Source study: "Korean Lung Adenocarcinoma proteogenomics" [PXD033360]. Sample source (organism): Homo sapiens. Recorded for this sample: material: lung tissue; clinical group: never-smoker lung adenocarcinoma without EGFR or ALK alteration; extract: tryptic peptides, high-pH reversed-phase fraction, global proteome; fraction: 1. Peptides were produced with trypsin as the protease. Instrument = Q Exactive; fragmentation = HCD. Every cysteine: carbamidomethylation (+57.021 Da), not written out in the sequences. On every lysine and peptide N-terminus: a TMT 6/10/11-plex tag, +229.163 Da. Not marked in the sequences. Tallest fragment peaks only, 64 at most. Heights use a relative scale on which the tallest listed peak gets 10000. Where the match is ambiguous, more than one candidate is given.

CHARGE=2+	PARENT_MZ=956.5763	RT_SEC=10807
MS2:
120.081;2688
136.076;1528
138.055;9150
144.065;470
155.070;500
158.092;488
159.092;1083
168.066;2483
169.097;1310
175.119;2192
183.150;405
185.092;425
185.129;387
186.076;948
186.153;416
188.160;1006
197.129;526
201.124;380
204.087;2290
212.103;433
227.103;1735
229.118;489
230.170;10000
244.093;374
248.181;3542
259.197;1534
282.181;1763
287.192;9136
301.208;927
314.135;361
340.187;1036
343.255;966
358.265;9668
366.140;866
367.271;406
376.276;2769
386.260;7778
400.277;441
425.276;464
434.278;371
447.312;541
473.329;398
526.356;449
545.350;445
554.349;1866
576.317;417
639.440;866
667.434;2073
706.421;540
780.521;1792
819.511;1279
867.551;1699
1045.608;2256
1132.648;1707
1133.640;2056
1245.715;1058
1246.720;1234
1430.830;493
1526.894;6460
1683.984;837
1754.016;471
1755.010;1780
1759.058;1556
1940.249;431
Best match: GVPALLSPELLYALAR
Probability: 99%
Mass error: -0.8 ppm
Matched intensity: 62%
Taxon: Homo sapiens
Neutral mass: 1911.138 Da
Residues the ladder does not order: P3-A4, P8-E9, L11-A15
Assignments: 230.170 whole tag; 358.265 a2; 287.192 b1; 386.260 b2; 1526.894 y14; 1045.608 y9; 175.119 y1; 667.434 b5; 554.349 b4; 780.521 b6; 282.181 internal-PAL; 227.103 internal-PE; 867.551 b7; 259.197 a1; 136.076 immonium Y; 169.097 internal-PA; 819.511 y7; 1246.720 y11 iso1; 1245.715 y11; 340.187 internal-PEL; 639.440 a5; 706.421 y6; 197.129 internal-VP; 158.092 y1-NH3; 526.356 a4; 185.092 internal-SP; 576.317 y5-NH3; 185.129 internal-AL; 201.124 internal-LS; 314.135 internal-SPE